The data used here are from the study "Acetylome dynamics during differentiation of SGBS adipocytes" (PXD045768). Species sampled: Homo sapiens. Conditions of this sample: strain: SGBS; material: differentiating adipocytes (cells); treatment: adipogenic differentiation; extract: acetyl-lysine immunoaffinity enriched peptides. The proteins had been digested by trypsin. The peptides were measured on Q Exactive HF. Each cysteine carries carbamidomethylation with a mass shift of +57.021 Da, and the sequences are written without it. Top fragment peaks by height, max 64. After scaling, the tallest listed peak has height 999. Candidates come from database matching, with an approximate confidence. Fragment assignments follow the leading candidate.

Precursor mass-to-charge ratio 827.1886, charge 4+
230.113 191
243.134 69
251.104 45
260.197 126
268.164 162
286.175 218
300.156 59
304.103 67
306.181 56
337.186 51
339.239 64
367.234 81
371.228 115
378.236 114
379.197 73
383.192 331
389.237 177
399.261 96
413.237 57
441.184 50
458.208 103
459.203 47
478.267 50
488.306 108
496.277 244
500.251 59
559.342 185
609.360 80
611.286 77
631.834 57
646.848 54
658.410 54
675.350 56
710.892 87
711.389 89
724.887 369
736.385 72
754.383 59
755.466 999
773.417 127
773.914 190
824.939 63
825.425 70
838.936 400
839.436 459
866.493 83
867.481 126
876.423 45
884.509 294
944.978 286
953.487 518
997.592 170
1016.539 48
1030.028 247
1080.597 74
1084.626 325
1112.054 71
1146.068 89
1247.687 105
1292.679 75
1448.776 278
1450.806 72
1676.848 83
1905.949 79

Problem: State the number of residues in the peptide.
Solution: A total of 30 residues.

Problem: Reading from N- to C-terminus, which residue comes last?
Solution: K (lysine).

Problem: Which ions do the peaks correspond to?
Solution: 243.134 internal LE, 251.104 internal YS, 260.197 y2, 268.164 b3-H2O, 286.175 b3, 300.156 internal AVE, 367.234 internal PVAV, 371.228 y3-H2O, 378.236 y7++, 383.192 internal PDK(ac), 389.237 y3, 399.261 b4, 413.237 internal AVEL, 488.306 y4, 496.277 internal PVAVE, 559.342 y5, 609.360 internal PVAVEL, 611.286 internal PMPDK(ac), 646.848 b12++, 658.410 y6, 675.350 b13++, 724.887 b14++, 736.385 b7-H2O, 754.383 b7, 755.466 y7, 773.417 b15++, 773.914 b15++ iso1, 838.936 b16++, 839.436 b16++ iso1, 866.493 y8-H2O, 867.481 b8, 884.509 y8, 944.978 b18++, 997.592 y9, 1030.028 b19++, 1080.597 b10, 1084.626 y10, 1146.068 b21-H2O++, 1247.687 y11, 1292.679 b12, 1448.776 b14, 1676.848 b16

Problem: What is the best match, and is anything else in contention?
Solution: SVVLMSHLGRPDGVPMPDK(ac)YSLEPVAVELK
Chance of being right: 99%

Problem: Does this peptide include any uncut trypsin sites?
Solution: Missed sites: 0.

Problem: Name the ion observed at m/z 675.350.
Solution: The peak at m/z 675.350 belongs to b13++, i.e. the first 13 residues (SVVLMSHLGRPDG), charge 2+.